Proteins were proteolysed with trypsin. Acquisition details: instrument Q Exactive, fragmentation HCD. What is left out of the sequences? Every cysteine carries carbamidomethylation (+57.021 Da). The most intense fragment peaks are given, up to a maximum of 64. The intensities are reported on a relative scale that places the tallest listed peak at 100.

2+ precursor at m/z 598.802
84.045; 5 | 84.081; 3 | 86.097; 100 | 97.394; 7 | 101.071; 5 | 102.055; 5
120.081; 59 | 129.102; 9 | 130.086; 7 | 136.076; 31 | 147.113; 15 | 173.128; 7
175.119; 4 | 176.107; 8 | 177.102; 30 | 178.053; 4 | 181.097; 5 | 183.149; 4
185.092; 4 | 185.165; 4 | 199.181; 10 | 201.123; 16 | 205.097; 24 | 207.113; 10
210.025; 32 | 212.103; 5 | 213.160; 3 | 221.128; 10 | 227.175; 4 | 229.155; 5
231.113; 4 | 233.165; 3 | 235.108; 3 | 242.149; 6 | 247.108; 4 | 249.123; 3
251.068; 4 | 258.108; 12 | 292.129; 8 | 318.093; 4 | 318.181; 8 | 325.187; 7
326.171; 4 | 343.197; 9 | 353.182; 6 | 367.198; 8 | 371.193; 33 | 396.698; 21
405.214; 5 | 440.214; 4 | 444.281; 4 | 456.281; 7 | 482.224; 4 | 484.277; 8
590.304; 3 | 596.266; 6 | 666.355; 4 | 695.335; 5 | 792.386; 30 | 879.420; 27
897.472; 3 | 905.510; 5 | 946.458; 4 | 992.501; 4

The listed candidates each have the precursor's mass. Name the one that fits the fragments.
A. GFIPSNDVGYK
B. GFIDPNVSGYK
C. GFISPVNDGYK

Candidate C.

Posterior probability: 0.99
Identified fragments:
immonium K-NH3 84.081
immonium L/I 86.097
immonium F 120.081
y1-H2O 129.102
y1-NH3 130.086
immonium Y 136.076
y1 147.113
internal IS-CO 173.128
a2 177.102
internal SP 185.092
internal IS 201.123
b2 205.097
b3 318.181
y3 367.198
y7^2 396.698
b4 405.214
y8^2 440.214
y4 482.224
y5 596.266
y6 695.335
y7 792.386
y8 879.420
y9 992.501